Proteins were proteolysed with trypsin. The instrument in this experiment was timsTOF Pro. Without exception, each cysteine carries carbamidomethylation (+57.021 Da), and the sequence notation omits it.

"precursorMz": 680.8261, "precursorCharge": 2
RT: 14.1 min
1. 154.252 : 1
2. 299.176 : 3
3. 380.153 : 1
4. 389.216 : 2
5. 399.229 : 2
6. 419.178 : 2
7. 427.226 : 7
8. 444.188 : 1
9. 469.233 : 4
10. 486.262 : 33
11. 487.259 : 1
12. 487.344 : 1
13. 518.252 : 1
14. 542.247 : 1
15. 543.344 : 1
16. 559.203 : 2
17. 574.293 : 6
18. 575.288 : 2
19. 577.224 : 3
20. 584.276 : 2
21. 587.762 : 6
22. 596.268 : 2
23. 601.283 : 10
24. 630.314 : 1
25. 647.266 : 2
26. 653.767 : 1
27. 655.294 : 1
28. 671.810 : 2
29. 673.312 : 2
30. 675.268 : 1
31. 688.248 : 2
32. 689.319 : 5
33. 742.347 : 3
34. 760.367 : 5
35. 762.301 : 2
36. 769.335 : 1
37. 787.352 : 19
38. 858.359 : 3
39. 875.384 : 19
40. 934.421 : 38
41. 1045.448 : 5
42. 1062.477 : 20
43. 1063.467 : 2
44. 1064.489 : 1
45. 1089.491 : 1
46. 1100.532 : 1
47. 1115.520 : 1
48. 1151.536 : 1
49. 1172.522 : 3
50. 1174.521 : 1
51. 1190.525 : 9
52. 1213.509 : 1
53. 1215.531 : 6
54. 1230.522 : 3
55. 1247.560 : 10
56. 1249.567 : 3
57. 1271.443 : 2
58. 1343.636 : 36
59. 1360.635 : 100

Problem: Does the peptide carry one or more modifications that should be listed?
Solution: No modifications to list.

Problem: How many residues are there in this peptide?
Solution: The peptide is 12 residues long.

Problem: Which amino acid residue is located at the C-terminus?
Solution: It is lysine (K).

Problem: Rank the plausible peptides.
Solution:
1. IGQQFDADPQNK [0.99]

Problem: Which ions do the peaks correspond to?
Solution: 389.216: y3 | 399.229: a4 | 427.226: b4 | 469.233: y4-NH3 | 486.262: y4 | 574.293: b5 | 601.283: y5 | 655.294: y6-NH3 | 671.810: precursor-H2O 2+ | 689.319: b6 | 742.347: b7-H2O | 760.367: b7 | 769.335: y7-H2O | 787.352: y7 | 858.359: b8-NH3 | 875.384: b8 | 934.421: y8 | 1045.448: y9-NH3 | 1062.477: y9 | 1172.522: y10-H2O | 1190.525: y10 | 1230.522: y11-NH3 | 1247.560: y11 | 1360.635: precursor